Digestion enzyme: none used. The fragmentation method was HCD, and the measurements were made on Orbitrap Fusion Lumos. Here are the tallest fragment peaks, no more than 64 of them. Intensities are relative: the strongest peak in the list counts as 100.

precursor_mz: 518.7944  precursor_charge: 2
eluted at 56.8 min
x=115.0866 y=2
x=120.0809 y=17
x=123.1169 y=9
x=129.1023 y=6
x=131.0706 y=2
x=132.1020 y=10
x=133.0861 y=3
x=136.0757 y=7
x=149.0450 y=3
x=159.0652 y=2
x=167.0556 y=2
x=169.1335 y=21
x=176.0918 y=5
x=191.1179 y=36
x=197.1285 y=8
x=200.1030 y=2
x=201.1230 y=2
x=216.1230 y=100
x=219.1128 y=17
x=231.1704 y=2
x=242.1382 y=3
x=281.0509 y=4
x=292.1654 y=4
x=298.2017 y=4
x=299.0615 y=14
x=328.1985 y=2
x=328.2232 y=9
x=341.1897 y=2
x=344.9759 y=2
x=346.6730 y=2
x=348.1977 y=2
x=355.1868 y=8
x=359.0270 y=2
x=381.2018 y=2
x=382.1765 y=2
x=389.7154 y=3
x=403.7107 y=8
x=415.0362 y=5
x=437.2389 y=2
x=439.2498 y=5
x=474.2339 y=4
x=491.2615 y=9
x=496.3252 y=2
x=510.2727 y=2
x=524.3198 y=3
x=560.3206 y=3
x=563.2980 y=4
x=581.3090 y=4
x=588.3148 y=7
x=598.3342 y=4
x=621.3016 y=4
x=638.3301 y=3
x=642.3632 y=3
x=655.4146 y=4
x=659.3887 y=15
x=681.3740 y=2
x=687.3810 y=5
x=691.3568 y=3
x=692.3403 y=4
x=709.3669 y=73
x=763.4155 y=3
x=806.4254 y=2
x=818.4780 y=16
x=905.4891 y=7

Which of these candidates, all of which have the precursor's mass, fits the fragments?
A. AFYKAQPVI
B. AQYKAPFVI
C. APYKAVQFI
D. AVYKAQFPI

A - AFYKAQPVI. Matched b and y fragment ions: 14 for A, 7 for B, 2 for C and 2 for D.

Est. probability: 99%
Peak labels: 120.0809 [immonium F], 132.1020 [y1], 136.0757 [immonium Y], 169.1335 [PV-CO internal], 191.1179 [a2], 197.1285 [PV internal], 200.1030 [AQ internal], 219.1128 [b2], 231.1704 [y2], 292.1654 [YK internal], 328.1985 [KAQ internal], 328.2232 [y3], 346.6730 [b6-NH3 2+], 355.1868 [b6 2+], 382.1765 [b3], 403.7107 [b7 2+], 491.2615 [YKAQ internal], 510.2727 [b4], 563.2980 [b5-H2O], 581.3090 [b5], 655.4146 [y6], 681.3740 [a6], 691.3568 [b6-H2O], 692.3403 [b6-NH3], 709.3669 [b6], 806.4254 [b7], 818.4780 [y7], 905.4891 [b8]